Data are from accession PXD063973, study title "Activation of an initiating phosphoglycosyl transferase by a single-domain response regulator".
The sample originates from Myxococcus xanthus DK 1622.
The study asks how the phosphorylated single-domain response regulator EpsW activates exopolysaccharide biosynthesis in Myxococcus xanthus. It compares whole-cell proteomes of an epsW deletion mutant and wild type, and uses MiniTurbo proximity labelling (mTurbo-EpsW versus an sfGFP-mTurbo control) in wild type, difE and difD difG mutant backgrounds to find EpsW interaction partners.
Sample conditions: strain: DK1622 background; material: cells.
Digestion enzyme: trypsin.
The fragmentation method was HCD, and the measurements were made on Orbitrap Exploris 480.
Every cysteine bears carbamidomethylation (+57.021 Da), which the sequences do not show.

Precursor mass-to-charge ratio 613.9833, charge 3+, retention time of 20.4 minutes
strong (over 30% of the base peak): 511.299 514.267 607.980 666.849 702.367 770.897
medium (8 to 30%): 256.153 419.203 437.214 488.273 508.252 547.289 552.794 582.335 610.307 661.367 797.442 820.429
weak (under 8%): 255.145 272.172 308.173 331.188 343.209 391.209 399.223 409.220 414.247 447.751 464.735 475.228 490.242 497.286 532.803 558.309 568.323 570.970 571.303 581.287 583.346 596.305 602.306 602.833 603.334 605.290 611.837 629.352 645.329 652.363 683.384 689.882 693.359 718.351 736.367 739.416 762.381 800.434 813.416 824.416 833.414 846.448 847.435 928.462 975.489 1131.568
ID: EAVHALDEASRPFIER [0.99]
Molecular formula: C80H126N24O26; Theoretical neutral mass: 1838.9275 Da; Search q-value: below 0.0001; Source protein: Chaperone protein HscA homolog (hscA, Q1D2G2); Measured neutral mass: 1838.928 Da
Fragment matches: precursor-H2O³⁺ (607.980); y12²⁺ (702.367); y13³⁺ (514.267); y13²⁺ (770.897); y11²⁺ (666.849); y9²⁺ (552.794); y4-NH3 (547.289); b4 (437.214); y10²⁺ (610.307); y8²⁺ (488.273); y5 (661.367); y14²⁺ (820.429); b5 (508.252); b4-H2O (419.203); y15³⁺ iso1 (571.303); y15³⁺ (570.970); b7 (736.367); b5-H2O (490.242); a4 (409.220); b7-H2O (718.351); b15-H2O²⁺ (824.416); b15²⁺ (833.414); y15-NH3²⁺ (847.435); int AVH (308.173); y5²⁺ (331.188); y13-NH3²⁺ (762.381); y12-H2O²⁺ (693.359); b11-H2O²⁺ (581.287)